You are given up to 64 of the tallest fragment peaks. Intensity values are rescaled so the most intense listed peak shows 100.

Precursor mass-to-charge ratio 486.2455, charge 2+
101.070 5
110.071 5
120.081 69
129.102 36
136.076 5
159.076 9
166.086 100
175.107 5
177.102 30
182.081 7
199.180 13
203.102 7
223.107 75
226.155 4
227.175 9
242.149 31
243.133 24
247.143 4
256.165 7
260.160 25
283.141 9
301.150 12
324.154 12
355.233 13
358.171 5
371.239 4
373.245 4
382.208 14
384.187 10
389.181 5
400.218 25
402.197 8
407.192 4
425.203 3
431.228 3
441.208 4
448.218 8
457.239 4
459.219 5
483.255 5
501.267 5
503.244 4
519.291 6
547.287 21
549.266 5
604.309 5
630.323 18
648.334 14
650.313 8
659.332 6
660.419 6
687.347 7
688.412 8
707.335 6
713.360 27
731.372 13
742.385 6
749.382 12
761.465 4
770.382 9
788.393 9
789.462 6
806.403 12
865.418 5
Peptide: DGKVFTTGF 99%
Modifications: none
Chemical formula: C45H66N10O14
Calculated mass: 970.4760 Da
Precursor mass error: +0.5 ppm
Intensity explained: 53%
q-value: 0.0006
Observed mass: 970.476 Da
Order not shown by the fragments: D1-K3
Assignments:
120.081 → immonium F
159.076 → internal-TG
166.086 → y1
175.107 → internal-TT-28
203.102 → internal-TT
223.107 → y2
247.143 → internal-VF
283.141 → b3-18
301.150 → b3
324.154 → y3
382.208 → b4-18
400.218 → b4
407.192 → y4-18
425.203 → y4
519.291 → a5
547.287 → b5
630.323 → b6-18
648.334 → b6
731.372 → b7-18
749.382 → b7
788.393 → b8-18
806.403 → b8

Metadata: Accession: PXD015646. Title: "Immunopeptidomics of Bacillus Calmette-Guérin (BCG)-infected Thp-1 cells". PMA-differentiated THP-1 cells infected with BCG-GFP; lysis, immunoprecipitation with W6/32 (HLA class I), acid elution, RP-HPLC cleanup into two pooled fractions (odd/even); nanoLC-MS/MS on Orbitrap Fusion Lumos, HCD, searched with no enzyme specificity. The sample: organism: Homo sapiens infected with Mycobacterium bovis BCG; strain: THP-1; material: macrophage-like cells (PMA-differentiated); treatment: infection with BCG-GFP; extract: HLA class I-bound peptides (W6/32 immunoprecipitation); fraction: pooled even HPLC fractions. The peptides went into the measurement without being digested by a protease. Spectra from Orbitrap Fusion Lumos.